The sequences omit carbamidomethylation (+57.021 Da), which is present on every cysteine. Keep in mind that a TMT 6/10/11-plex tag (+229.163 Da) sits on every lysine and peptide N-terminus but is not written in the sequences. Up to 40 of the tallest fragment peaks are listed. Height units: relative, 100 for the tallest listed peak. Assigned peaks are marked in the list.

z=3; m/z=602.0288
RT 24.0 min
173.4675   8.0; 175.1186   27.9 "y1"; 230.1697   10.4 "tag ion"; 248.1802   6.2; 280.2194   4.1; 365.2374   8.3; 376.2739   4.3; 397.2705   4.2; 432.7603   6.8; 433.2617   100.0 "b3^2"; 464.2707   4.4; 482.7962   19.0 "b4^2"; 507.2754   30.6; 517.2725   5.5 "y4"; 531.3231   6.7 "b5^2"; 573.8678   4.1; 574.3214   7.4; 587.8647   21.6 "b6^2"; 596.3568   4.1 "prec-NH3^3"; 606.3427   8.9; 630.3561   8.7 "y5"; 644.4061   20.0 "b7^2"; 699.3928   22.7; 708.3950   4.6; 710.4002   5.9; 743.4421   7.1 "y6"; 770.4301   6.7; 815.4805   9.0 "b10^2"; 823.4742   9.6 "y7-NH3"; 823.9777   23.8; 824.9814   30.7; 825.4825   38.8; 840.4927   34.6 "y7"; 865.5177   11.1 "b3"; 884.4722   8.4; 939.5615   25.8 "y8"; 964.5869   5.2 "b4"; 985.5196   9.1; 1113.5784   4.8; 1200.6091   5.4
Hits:
1) KYDVPLLINDR	0.99
Mods: only the fixed ones; Precursor error: -0.8 ppm; Intensity explained: 56%; Backbone bonds with an ion: 6 of 10; From protein: Thiamine biosynthetic bifunctional enzyme-like protein (CTHT_0024040, G0S545); Species: Chaetomium thermophilum; Measured neutral mass: 1803.065 Da; Residues the ladder does not order: K1-D3, I8-D10

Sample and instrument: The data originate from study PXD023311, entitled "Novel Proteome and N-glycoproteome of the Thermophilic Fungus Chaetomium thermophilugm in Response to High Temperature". The sample was prepared from Thermochaetoides thermophila. Recorded for this sample: strain: CGMCC 3.17990; material: mycelium; medium: CCM medium; time: 3 days growth; temperature: 30, 50 and 55 °C mixed in one TMT set; fraction: 13. Digestion of the proteins employed trypsin. For these measurements the instrument was Q Exactive Plus and fragmentation was done by HCD.